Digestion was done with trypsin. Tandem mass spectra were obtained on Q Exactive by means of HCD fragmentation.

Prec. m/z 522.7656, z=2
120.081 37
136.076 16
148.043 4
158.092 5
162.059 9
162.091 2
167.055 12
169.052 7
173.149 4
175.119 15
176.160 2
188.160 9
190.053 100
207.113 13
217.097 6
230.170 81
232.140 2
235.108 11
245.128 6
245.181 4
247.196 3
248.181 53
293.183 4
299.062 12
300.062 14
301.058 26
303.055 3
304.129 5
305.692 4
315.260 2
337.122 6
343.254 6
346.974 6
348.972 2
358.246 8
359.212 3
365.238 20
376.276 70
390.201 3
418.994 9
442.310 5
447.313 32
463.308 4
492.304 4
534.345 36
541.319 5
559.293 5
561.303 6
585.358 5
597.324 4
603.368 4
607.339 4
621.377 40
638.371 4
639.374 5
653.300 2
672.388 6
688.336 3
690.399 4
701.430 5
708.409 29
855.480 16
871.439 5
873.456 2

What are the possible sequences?
[+42.0106]-M[+15.9949]FSSSAK[+229.1629] - 0.99

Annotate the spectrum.
y1 = 376.28, y2 = 447.31, y3 = 534.35, y4 = 621.38, y5 = 708.41, y6 = 855.48, b1 = 190.05, b2 = 337.12, y4-H2O = 603.37, y5-H2O = 690.40, a1 = 162.06, int. FS-CO = 207.11, int. FS-H2O = 217.10, int. FS = 235.11, F immonium = 120.08, tag ion = 230.17

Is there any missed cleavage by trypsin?
Count: 0.

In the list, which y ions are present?
y1, y2, y3, y4, y5 and y6.

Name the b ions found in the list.
b1 and b2.

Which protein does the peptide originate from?
Small ribosomal subunit protein eS7 (RPS7, P62081), residues 1 to 7.